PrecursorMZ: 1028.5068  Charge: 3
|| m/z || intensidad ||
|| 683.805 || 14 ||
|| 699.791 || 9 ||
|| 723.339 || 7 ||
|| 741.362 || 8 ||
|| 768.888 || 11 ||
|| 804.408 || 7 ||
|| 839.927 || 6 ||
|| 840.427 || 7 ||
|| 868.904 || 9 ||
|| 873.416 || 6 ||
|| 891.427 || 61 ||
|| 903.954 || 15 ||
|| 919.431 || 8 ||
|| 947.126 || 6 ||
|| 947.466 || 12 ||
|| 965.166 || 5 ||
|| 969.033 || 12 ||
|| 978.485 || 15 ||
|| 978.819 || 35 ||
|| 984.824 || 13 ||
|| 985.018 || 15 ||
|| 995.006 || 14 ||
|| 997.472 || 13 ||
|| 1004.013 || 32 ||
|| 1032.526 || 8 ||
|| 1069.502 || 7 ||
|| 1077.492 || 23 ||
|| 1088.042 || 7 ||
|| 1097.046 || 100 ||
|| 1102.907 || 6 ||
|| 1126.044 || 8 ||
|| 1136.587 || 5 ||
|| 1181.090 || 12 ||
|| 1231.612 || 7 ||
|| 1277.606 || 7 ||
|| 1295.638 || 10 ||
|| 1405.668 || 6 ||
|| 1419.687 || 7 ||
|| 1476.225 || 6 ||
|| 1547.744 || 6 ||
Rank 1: FNQAIAHPGEMVGALAAQSLGEPATQM(+15.99)TLN, probable, 90%
Theoretical neutral mass: 3082.4852 Da
Precursor error: +4.3 ppm
Backbone bonds with an ion: 12 of 29
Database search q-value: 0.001
Organism: Mus musculus
Neutral mass: 3082.499 Da
Cleavage: one end was not made by the enzyme
Stretches of unproven order: F1-L15, P23-A24, Q26-T28
Fragment matches:
723.339,y6
891.427,y8
1077.492,y10
1277.606,y12
1405.668,y13
1547.744,y15
768.888,b15 2+
804.408,b16 2+
839.927,b17 2+
903.954,b18 2+
947.466,b19 2+
1004.013,b20 2+
1032.526,b21 2+
1097.046,b22 2+
1181.090,b24 2+
1231.612,b25 2+
1419.687,b28 2+
1476.225,b29 2+
873.416,y8-H2O
995.006,b20-H2O 2+
1088.042,b22-H2O 2+
840.427,b17 2+ iso1

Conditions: Sample origin: Mus musculus. Endogenous BAF complex was immunoprecipitated with an anti-Arid1a antibody from mouse embryonic stem cell nuclear extracts and cross-linked on beads with the MS-cleavable cross-linker DSSO to map protein interaction surfaces. Several independent cross-linking experiments were analysed, revealing cross-links among co-purifying Thrap3, Bclaf1 and Erh. The sample: strain: mouse embryonic stem cells; material: nuclear extract; treatment: DSSO cross-linking; extract: anti-ARID1A immunoprecipitation, high-pH reversed-phase fractionated. For digestion, trypsin was used. Note that the data were acquired on Orbitrap Fusion Lumos with CID fragmentation.